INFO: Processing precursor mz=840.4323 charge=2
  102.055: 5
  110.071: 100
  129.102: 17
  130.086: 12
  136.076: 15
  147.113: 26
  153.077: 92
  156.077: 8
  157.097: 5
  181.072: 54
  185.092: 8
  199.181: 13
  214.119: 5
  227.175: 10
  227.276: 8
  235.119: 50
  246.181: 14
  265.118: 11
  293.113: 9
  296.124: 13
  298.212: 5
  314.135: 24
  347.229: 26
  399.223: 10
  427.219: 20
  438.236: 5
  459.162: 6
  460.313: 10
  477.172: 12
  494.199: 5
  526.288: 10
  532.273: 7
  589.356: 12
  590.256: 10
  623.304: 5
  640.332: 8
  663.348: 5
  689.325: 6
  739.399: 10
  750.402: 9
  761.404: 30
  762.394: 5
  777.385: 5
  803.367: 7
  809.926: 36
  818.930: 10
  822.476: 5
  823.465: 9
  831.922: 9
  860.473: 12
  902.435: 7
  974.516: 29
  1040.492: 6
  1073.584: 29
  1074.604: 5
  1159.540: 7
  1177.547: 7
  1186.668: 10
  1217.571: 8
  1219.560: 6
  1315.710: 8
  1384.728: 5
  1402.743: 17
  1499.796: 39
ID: (carb)-HPSEIVNVGDEITVK (probable)
Modified residues: carbamylation on the N-terminus; Formula: C72H118N20O26; Theoretical neutral mass: 1678.8526 Da; Measured neutral mass: 1678.850 Da; Order taken from the database: G9-D10
Fragment matches: 147.113 = y1, 246.181 = y2, 347.229 = y3, 460.313 = y4, 589.356 = y5, 761.404 = y7, 860.473 = y8, 974.516 = y9, 1073.584 = y10, 1186.668 = y11, 1315.710 = y12, 1402.743 = y13, 1499.796 = y14, 750.402 = y14++, 181.072 = b1, 494.199 = b4, 129.102 = y1-H2O, 130.086 = y1-NH3, 1384.728 = y13-H2O, 803.367 = b7-NH3, 902.435 = b8-NH3, 153.077 = a1, 831.922 = prec-NH3++, 157.097 = VG internal, 185.092 = PS internal, 214.119 = VN internal, 296.124 = PSE-H2O internal, 314.135 = PSE internal, 427.219 = PSEI internal, 526.288 = PSEIV internal, 640.332 = PSEIVN internal, 102.055 = imm(E), 110.071 = imm(H)

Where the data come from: The protease here was trypsin. The spectra were recorded with HCD fragmentation.